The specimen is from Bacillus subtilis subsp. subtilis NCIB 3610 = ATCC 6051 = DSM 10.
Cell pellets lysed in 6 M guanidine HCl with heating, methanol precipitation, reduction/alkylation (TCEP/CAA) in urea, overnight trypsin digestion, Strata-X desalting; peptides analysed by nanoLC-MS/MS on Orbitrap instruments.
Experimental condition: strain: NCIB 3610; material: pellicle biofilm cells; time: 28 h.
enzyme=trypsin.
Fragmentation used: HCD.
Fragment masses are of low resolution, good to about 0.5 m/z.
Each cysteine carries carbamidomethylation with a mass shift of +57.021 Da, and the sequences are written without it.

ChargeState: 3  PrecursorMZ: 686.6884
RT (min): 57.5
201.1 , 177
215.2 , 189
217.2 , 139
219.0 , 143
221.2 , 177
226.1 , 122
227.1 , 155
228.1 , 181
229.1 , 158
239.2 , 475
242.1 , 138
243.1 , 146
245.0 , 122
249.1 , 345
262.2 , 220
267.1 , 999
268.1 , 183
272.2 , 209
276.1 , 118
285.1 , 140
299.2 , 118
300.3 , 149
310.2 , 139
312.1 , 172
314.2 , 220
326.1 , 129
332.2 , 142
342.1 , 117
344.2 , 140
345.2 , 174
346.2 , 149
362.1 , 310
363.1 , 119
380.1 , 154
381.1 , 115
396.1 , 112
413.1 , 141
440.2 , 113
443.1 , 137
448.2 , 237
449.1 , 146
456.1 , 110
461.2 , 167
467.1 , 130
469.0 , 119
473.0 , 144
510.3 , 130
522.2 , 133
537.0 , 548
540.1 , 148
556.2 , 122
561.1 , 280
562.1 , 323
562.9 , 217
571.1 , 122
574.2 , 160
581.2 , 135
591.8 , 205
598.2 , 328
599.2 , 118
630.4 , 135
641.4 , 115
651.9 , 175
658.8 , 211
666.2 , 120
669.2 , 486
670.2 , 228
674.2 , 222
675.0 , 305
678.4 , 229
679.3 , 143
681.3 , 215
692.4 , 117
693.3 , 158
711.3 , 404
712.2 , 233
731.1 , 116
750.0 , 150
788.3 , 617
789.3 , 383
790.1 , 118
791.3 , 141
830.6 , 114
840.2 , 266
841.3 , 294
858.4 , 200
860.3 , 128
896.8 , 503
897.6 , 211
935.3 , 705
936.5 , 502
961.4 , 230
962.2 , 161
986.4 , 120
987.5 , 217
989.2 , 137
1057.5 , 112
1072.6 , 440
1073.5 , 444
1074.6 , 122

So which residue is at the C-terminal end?
Arginine, symbol R.

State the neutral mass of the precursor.
2057.043 Da, where the mass equals 3 times (m/z − 1.00728).

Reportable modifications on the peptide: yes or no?
Nope.

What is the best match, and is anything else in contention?
HEISMIFQHFNLLWSR
P(correct): 0.99

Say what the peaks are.
239.2: a2+
262.2: y2+
267.1: b2+
380.1: b3+
448.2: y3+
467.1: b4+
537.0: y8++
562.1: b9++
598.2: b5+
599.2: b5+ iso1
693.3: b6-H2O+ or b11++
711.3: b6+
712.2: b6+ iso1
731.1: y11++
788.3: y6+
789.3: y6+ iso1
858.4: b7+
896.8: y14++
935.3: y7+
936.5: y7+ iso1
986.4: b8+
1072.6: y8+

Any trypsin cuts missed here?
No, none.

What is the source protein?
Methionine import ATP-binding protein MetN (metN, O32169), residues 82 to 97.

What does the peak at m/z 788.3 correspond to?
The identity of the m/z 788.3 peak is y6+: the last 6 residues (NLLWSR), charge 1+.

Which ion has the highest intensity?
The annotation at m/z 267.1 is b2+, which stands for the first 2 residues (HE), charge 1+.